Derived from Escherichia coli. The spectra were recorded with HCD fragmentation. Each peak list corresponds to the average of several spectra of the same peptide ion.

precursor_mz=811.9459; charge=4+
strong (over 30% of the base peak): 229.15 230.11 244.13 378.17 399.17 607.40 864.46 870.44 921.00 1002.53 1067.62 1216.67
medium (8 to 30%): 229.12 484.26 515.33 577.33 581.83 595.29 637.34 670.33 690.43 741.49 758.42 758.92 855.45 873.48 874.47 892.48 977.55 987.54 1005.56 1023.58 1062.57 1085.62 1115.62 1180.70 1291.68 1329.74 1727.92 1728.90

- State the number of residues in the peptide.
  Peptide length = 28 residues.

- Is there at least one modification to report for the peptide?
  No.

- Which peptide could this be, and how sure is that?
  KSTFLLDSLGTQILPDWLTIEEHPHLLK
Est. probability: 99%

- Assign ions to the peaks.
  y5 (607.40), y7 +EH (873.48), y8 +E (1002.53), y9 +I (1115.62), y10 +T (1216.67), y11 +L (1329.74), y12^2 +W (758.42), y14 +PD (1727.92), y14^2 (864.46), y15^2 +L (921.00), y16^2 +I (977.55), b5 (577.33), b6 +L (690.43), b8 +DS (892.48), b9 +L (1005.56), b10 +G (1062.57), b12 +TQ (1291.68), b8-18 (874.47), b9-18 (987.54), b12-18^2 (637.34), internal LD (229.12), internal TQ (230.11), internal PDW (399.17), y12^2 M+1 (758.92), y14 M+1 (1728.90)

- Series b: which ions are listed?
  b5, b6, b8, b9, b10 and b12.

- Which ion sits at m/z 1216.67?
  The peak at m/z 1216.67 belongs to y10, i.e. the last 10 residues (TIEEHPHLLK), charge 1+.

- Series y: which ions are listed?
  y5, y7, y8, y9, y10, y11, y12, y14, y15 and y16.